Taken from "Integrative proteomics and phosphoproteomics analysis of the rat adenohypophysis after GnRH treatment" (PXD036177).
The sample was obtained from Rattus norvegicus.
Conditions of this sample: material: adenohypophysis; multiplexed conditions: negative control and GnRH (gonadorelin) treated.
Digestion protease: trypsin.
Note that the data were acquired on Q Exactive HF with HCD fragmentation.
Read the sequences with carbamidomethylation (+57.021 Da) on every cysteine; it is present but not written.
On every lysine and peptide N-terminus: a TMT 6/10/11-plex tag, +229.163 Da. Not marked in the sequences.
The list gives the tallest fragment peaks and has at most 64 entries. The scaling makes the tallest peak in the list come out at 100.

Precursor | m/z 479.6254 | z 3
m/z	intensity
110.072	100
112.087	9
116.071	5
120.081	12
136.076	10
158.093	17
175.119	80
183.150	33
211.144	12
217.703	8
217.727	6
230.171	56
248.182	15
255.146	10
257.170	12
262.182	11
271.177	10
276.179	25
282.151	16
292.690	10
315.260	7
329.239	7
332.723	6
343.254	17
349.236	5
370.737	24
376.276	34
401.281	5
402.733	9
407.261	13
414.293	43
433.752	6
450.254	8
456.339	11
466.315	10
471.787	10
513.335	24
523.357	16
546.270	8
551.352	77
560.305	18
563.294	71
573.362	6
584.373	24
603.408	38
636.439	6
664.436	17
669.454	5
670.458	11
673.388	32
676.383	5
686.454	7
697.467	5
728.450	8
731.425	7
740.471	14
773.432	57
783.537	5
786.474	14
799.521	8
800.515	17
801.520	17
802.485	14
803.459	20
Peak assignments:
- y1, 175.119
- y5, 563.294
- y5 2+, 282.151
- y6, 676.383
- y7, 773.432
- b1, 343.254
- b2, 414.293
- b3, 551.352
- b3 2+, 276.179
- b4, 664.436
- b4 2+, 332.723
- y1-NH3, 158.093
- y5-NH3, 546.270
- a1, 315.260
- a3, 523.357
- a4, 636.439
- int(IP-CO), 183.150
- int(IP), 211.144
- immonium H, 110.072
- immonium R-NH3, 112.087
- immonium Y, 136.076
- cleaved tag, 230.171
Top candidate: IAHIPLPAGYR
P(correct): 0.99
Modified residues: only the fixed ones
Molecular formula: C65[13C]4H110N17[15N]O15
Theoretical neutral mass: 1435.8503 Da
Intensity explained: 56%
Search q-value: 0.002
Source protein: Lanosterol synthase (Lss, P48450)
Residues: 115-125
Species: Rattus norvegicus
Cleavage: one end was not made by the enzyme